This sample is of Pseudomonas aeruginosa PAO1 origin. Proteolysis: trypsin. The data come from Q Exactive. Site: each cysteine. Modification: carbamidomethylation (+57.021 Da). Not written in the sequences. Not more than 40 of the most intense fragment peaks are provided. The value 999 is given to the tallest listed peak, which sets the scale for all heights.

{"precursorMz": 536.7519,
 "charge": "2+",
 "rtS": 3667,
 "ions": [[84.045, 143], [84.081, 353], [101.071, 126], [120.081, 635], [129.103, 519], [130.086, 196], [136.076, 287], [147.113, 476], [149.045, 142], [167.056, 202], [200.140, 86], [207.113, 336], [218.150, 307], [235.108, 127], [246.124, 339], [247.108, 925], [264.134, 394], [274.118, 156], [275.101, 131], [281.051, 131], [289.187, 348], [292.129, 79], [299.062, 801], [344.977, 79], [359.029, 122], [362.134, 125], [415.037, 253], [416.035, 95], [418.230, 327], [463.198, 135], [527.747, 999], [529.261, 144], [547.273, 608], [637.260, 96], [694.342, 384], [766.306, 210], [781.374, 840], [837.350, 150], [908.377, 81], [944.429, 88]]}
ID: QYSFEEAAK
Assignment confidence: confident, 99%
Mods: none
Precursor error: +1.8 ppm
Matched intensity: 73%
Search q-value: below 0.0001
Neutral mass: 1071.489 Da
Annotation:
84.045: immonium E-H2O
84.081: immonium K-NH3
101.071: a1
120.081: immonium F
129.103: y1-H2O
130.086: y1-NH3
136.076: immonium Y
147.113: y1
200.140: y2-H2O
207.113: internal SF-CO
218.150: y2
235.108: internal SF
264.134: a2
274.118: b2-H2O
275.101: b2-NH3
289.187: y3
292.129: b2
362.134: b3-NH3
418.230: y4
527.747: precursor-H2O^2
529.261: y5-H2O
547.273: y5
637.260: b5-H2O
694.342: y6
766.306: b6-H2O
781.374: y7
837.350: b7-H2O
908.377: b8-H2O
944.429: y8